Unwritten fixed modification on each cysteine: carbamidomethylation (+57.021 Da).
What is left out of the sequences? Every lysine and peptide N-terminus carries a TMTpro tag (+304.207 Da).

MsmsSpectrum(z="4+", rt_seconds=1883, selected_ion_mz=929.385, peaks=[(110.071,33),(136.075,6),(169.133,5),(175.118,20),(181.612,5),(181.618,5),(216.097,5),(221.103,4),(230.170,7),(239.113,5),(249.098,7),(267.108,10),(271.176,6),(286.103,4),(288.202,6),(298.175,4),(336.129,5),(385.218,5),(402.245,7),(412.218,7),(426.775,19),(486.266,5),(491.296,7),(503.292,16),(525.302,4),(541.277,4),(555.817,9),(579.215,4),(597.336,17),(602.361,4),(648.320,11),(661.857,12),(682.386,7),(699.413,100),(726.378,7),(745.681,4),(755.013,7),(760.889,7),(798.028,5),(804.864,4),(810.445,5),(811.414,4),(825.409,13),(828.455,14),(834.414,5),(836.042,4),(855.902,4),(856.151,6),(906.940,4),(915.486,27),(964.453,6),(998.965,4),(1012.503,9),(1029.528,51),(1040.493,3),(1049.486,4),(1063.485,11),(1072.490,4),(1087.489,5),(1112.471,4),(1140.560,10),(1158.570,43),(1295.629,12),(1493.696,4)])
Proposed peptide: KDEET(ph)EESEY(ph)DS(ph)EHENSEPVTNIR
Confidence: 80%
Lower-ranked matches: KDEET(ph)EES(ph)EYDS(ph)EHENSEPVTNIR 15%
Protein match: Pericentriolar material 1 protein (PCM1, Q15154); Position in protein: 526-549; Taxon: Homo sapiens; Precursor neutral mass: 3713.511 Da
Labelled peaks (top candidate):
175.118  y(1)
288.202  y(2)
402.245  y(3)
503.292  y(4)
602.361  y(5)
699.413  y(6)
828.455  y(7)
915.486  y(8)
1029.528  y(9)
1158.570  y(10)
1295.629  y(11)
648.320  y(11) 2+
426.775  b(2) 2+
491.296  b(3) 2+
555.817  b(4) 2+
271.176  y(2)-NH3
385.218  y(3)-NH3
486.266  y(4)-NH3
682.386  y(6)-NH3
810.445  y(7)-H2O
1012.503  y(9)-NH3
1140.560  y(10)-H2O
1493.696  y(13)-H3PO4
804.864  y(14)-H3PO4 2+
597.336  b(5)-H3PO4 2+
661.857  b(6)-H3PO4 2+
726.378  b(7)-H3PO4 2+
834.414  b(9)-H3PO4 2+
216.097  int. TN
239.113  int. EH-CO
249.098  int. EH-H2O
267.108  int. EH
298.175  int. PVT
412.218  int. PVTN
525.302  int. PVTNI
110.071  imm(H)
136.075  imm(Y)

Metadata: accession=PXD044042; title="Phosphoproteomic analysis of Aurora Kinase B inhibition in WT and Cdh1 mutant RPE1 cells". Species sampled: Homo sapiens. The study asks how inhibition of Aurora kinase B with barasertib changes protein phosphorylation in wild-type and Cdh1 mutant RPE1 cells. Conditions were multiplexed with TMT16 labelling, and phosphopeptides were enriched and analysed; both runs hold the pooled labelled mix. Recorded for this sample: strain: RPE1; material: cells; tmt mix: wild type and Cdh1 mutant, barasertib and untreated. Enzyme: trypsin. MS2 spectra: HCD, acquired on Orbitrap Eclipse.